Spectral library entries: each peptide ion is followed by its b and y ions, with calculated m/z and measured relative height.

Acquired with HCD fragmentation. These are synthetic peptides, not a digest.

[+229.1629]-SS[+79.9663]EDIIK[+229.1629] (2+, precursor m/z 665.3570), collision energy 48
```
317.2022	460 = b1
376.2757	1000 = y1
489.3598	390 = y2
602.4438	240 = y3
717.4708	50 = y4
728.2701	80 = b4
846.5134	40 = y5
```

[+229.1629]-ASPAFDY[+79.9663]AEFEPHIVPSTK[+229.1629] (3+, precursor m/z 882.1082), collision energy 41
```
301.2073	180 = b1
331.2077	20 = y4^2
376.2757	200 = y1
388.2393	290 = b2
477.3234	120 = y2
485.2921	20 = b3
505.8134	10 = y7^2
556.3292	220 = b4
564.3555	110 = y3
661.4082	1000 = y4
703.3976	150 = b5
760.4766	300 = y5
818.4246	340 = b6
873.5607	70 = y6
1010.6196	10 = y7
1061.4542	60 = b7
1107.6724	20 = y8
1132.4913	60 = b8
1261.5339	110 = b9
1408.6024	30 = b10
1537.6450	50 = b11
```

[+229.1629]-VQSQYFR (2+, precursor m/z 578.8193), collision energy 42
```
175.1190	1000 = y1
322.1874	130 = y2
329.2386	470 = b1
457.2972	390 = b2
485.2507	70 = y3
544.3292	250 = b3
613.3093	40 = y4
672.3878	370 = b4
700.3413	70 = y5
828.3999	100 = y6
835.4511	80 = b5
```

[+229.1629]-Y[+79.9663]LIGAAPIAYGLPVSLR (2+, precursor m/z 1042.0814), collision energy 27
```
175.1190	180 = y1
288.2030	40 = y2
375.2350	130 = y3
473.1999	240 = b1
571.3562	590 = y5
586.2839	250 = b2
684.4403	60 = y6
699.3680	510 = b3
741.4617	240 = y7
756.3895	150 = b4
827.4266	390 = b5
898.4637	1000 = b6
904.5251	180 = y8
975.5622	220 = y9
1088.6462	30 = y10
1108.6005	240 = b8
1179.6376	150 = b9
1185.6990	780 = y11
1256.7361	270 = y12
1327.7732	90 = y13
1342.7009	130 = b10
1384.7947	420 = y14
1399.7224	40 = b11
1497.8788	140 = y15
1512.8065	270 = b12
1610.9629	110 = y16
1708.9276	50 = b14
```

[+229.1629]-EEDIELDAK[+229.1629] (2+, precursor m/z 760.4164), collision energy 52
```
359.2128	360 = b1
376.2757	100 = y1
447.3128	170 = y2
488.2554	250 = b2
562.3398	20 = y3
603.2823	1000 = b3
675.4238	10 = y4
716.3664	70 = b4
845.4090	60 = b5
```

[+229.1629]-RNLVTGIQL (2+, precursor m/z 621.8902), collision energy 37
```
132.1019	130 = y1
260.1605	200 = y2
356.7370	120 = b4^2
386.2713	60 = b1
407.2608	130 = b5^2
435.7716	1000 = b6^2
492.3136	550 = b7^2
556.3429	920 = b8^2
712.4667	150 = b4
813.5144	50 = b5
870.5359	590 = b6
983.6199	360 = b7
1111.6785	40 = b8
```

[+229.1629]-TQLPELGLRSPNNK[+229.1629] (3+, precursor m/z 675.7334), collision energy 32
```
331.2179	167 = b1
351.2108	83 = y4^2
376.2757	83 = y1
459.2765	250 = b2
572.3605	417 = b3
614.3722	1000 = y9^2
619.3770	333 = b9^2
662.8929	167 = b10^2
701.4144	333 = y4
727.4199	583 = y11^2
783.9619	167 = y12^2
788.4464	250 = y5
798.4559	417 = b5
847.9912	250 = y13^2
968.5614	83 = b7
```

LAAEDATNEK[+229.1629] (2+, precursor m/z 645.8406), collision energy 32
```
185.1284	560 = b2
256.1656	370 = b3
376.2757	500 = y1
385.2082	90 = b4
500.2351	150 = b5
505.3183	360 = y2
571.2722	130 = b6
619.3613	800 = y3
720.4089	1000 = y4
791.4460	590 = y5
906.4730	820 = y6
1035.5156	310 = y7
1106.5527	130 = y8
```

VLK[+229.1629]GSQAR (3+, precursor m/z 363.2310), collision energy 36
```
175.1190	550 = y1
213.1598	80 = b2
246.1561	80 = y2
374.2146	100 = y3
438.2667	1000 = y6^2
461.2467	80 = y4
494.8087	410 = y7^2
518.2681	390 = y5
```

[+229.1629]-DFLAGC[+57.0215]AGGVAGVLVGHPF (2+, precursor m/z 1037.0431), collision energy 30
```
263.1390	1000 = y2
345.1971	380 = b1
400.1979	270 = y3
457.2194	460 = y4
492.2656	230 = b2
556.2878	240 = y5
605.3496	480 = b3
669.3719	200 = y6
676.3867	470 = b4
733.4082	190 = b5
825.4617	70 = y8
893.4388	250 = b6
896.4988	90 = y9
905.9772	600 = b17^2
954.5036	100 = b18^2
964.4760	330 = b7
1021.4974	170 = b8
1078.5189	420 = b9
1109.6102	60 = y12
1177.5873	350 = b10
1248.6244	330 = b11
1305.6459	290 = b12
1404.7144	480 = b13
1468.7366	70 = y16
1517.7983	180 = b14
1616.8668	240 = b15
1673.8882	290 = b16
```

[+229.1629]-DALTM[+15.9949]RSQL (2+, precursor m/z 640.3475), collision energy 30
```
260.1605	60 = y2
345.1971	1000 = b1
347.1925	60 = y3
416.2343	240 = b2
467.2549	210 = b6^2
503.2936	50 = y4
510.7709	180 = b7^2
529.3184	360 = b3
574.8002	450 = b8^2
630.3660	310 = b4
777.4014	80 = b5
864.4608	40 = y7
935.4979	280 = y8
```

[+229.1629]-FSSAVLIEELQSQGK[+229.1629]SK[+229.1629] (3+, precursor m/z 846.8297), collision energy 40
```
376.2757	180 = y1
377.2386	220 = b1
410.7865	30 = y3^2
439.2972	70 = y4^2
463.3078	200 = y2
464.2707	140 = b2
503.3265	60 = y5^2
546.8425	130 = y6^2
551.3027	250 = b3
610.8718	80 = y7^2
622.3398	660 = b4
667.4138	90 = y8^2
721.4082	1000 = b5
731.9351	60 = y9^2
796.4564	60 = y10^2
820.5657	60 = y3
834.4922	890 = b6
852.9985	40 = y11^2
877.5871	240 = y4
909.5405	40 = y12^2
947.5764	260 = b7
959.0747	20 = y13^2
994.5933	10 = y14^2
1005.6457	90 = y5
1038.5907	20 = b15^2
1076.6189	180 = b8
1081.6252	30 = y16^2
1082.1067	30 = b16^2
1092.6777	270 = y6
1205.6615	180 = b9
1220.7363	130 = y7
1318.7456	50 = b10
1333.8203	70 = y8
1446.8042	30 = b11
1462.8629	50 = y9
1533.8362	20 = b12
1591.9055	70 = y10
1704.9896	30 = y11
1818.0737	20 = y12
```

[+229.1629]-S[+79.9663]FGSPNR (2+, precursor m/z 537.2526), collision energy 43
```
175.1190	1000 = y1
289.1619	40 = y2
386.2146	320 = y3
397.1686	140 = b1
473.2467	140 = y4
530.2681	280 = y5
601.2584	70 = b3
677.3365	220 = y6
688.2905	30 = b4
```

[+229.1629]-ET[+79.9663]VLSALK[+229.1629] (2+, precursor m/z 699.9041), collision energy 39
```
359.2128	760 = b1
376.2757	1000 = y1
489.3598	490 = y2
540.2268	180 = b2
560.3969	390 = y3
639.2952	70 = b3
647.4290	880 = y4
752.3793	80 = b4
760.5130	680 = y5
859.5814	550 = y6
1023.5325	20 = b7
```